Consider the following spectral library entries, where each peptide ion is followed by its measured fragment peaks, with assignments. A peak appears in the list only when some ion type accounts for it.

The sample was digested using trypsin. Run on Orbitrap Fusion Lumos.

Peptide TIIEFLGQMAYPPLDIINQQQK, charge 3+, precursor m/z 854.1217
186.087=2 <int GQ> | 187.144=10 <a2> | 203.085=3 <int MA> | 215.138=9 <b2> | 243.134=4 <int IE> | 257.125=2 <int QQ> | 258.145=3 <y2-17> | 299.171=2 <int LGQ> | 308.197=2 <int PPL> | 326.171=8 <int PLD>
328.223=2 <b3> | 385.221=2 <y3-18> | 386.204=3 <y3-17> | 390.202=5 <int IEF> | 423.223=17 <int PPLD> | 439.254=6 <b4-18> | 457.265=6 <b4> | 514.261=3 <y4-17> | 531.289=3 <y4> | 536.304=8 <int PPLDI>
586.320=7 <b5-18> | 604.332=6 <b5> | 645.329=13 <y5> | 649.388=8 <int PPLDII> | 699.401=4 <b6-18> | 717.417=5 <b6> | 741.389=3 <y6-17> | 758.411=11 <y6> | 764.417=2 <y13(2+)> | 774.440=2 <b7>
871.494=8 <y7> | 884.487=2 <b8-18> | 885.472=2 <b8-17> | 902.488=9 <b8> | 969.491=2 <y8-17> | 986.525=14 <y8> | 1033.532=5 <b9> | 1099.594=6 <y9> | 1164.610=3 <y20-18(2+)> | 1179.613=3 <y10-17>
1196.651=33 <y10> | 1276.696=11 <y11-17> | 1293.706=100 <y11>
Reliability: near certain, 99%

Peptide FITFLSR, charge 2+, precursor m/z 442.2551
112.087=1 <imm R-17> | 120.081=47 <imm F> | 158.092=3 <y1-17> | 175.119=11 <y1> | 201.123=2 <int LS> | 215.139=1 <int IT> | 221.129=9 <int TF-28> | 233.165=48 <a2> | 245.125=6 <y2-17> | 249.123=12 <int TF>
261.160=6 <b2> | 262.152=5 <y2> | 344.197=2 <b3-18> | 358.210=7 <y3-17> | 362.208=3 <b3> | 375.235=10 <y3> | 505.278=2 <y4-17> | 522.302=19 <y4> | 605.341=4 <y5-18> | 623.351=100 <y5>
718.424=4 <y6-18> | 736.435=10 <y6>
Reliability: near certain, 99%

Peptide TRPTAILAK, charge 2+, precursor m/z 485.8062
129.102=21 <y1-18> | 130.086=16 <y1-17> | 147.113=27 <y1> | 199.181=3 <int IL-28> | 200.140=6 <y2-18> | 218.150=25 <y2> | 227.176=4 <int IL> | 241.130=11 <b2-17> | 255.146=2 <b5-18(2+)> | 258.156=7 <b2>
331.235=8 <y3> | 383.229=3 <int PTAI> | 499.299=4 <a5> | 527.295=40 <b5> | 612.384=32 <a6> | 640.380=100 <b6> | 713.455=12 <y7> | 725.468=38 <a7> | 753.463=70 <b7> | 796.505=36 <a8>
824.501=35 <b8> | 970.606=90 <parent>
Reliability: near certain, 99%